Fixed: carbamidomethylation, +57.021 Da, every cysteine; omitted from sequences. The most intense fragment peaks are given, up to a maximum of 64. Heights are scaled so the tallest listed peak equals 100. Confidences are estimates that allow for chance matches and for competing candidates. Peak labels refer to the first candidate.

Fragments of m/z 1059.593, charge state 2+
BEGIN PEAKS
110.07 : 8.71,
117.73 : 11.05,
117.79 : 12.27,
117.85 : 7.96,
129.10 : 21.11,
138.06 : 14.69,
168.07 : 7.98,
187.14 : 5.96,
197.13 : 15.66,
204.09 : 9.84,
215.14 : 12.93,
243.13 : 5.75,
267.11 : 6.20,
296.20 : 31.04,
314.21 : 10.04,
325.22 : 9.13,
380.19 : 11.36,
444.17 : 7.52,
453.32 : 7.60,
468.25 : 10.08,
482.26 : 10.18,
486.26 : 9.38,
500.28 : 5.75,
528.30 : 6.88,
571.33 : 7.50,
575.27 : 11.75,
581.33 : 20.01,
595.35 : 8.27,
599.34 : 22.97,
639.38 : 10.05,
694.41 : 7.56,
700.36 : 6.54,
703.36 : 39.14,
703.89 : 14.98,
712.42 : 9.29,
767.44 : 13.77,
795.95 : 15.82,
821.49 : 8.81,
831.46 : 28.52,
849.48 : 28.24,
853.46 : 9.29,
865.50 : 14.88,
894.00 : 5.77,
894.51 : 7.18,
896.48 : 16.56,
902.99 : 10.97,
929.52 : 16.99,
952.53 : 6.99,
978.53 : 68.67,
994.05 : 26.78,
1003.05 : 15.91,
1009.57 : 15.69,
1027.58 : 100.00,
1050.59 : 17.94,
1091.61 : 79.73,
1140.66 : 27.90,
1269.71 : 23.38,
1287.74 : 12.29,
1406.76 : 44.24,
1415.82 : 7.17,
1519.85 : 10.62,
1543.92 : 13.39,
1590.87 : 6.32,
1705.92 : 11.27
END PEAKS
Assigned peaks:
575.27	y6
703.36	y7 +K
831.46	y8 +K
1027.58	y10 +PV
1140.66	y11 +I
1269.71	y12 +E
1406.76	y13 +H
703.89	y13^2
1519.85	y14 +L
1590.87	y15 +A
795.95	y15^2
1705.92	y16 +D
853.46	y16^2
902.99	y17^2 +V
952.53	y18^2 +V
1003.05	y19^2 +T
215.14	b2 +IT
314.21	b3 +V
528.30	b5 +VD
599.34	b6 +A
712.42	b7 +L
849.48	b8 +H
978.53	b9 +E
1091.61	b10 +I
1287.74	b12 +PV
1415.82	b13 +K
1543.92	b14 +K
865.50	b16^2 +GE
894.00	b17^2 +G
929.52	b18^2 +A
994.05	b19^2 +E
243.13	y2-H2O
1009.57	y10-H2O
197.13	b2-H2O
296.20	b3-H2O
581.33	b6-H2O
694.41	b7-H2O
187.14	a2
821.49	a8
1050.59	precursor-H2O^2
267.11	int. HE
325.22	int. PVK
380.19	int. LHE
453.32	int. PVKK
639.38	int. PVKKGE
110.07	imm(H)
894.51	b17^2 13C
Best candidate: ITVVDALHEIPVKKGEGAEL (0.99)
Modified residues: none; Chemical formula: C95H160N24O30; Calculated mass: 2117.1732 Da; Share of listed intensity explained: 83%; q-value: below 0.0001; Protein match: Insulin-like growth factor-binding protein 7 (IGFBP7, Q16270); Order not shown by the fragments: P11-V12, G15-E16

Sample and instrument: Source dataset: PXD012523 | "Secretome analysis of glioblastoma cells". Organism: Homo sapiens. Experimental condition: strain: LN308 glioblastoma cell line; material: conditioned medium (secretome); medium: serum-free DMEM; extract: ethanol-precipitated proteins, tryptic digest. Enzyme: trypsin. Fragmentation was carried out by HCD, with Q Exactive as the instrument.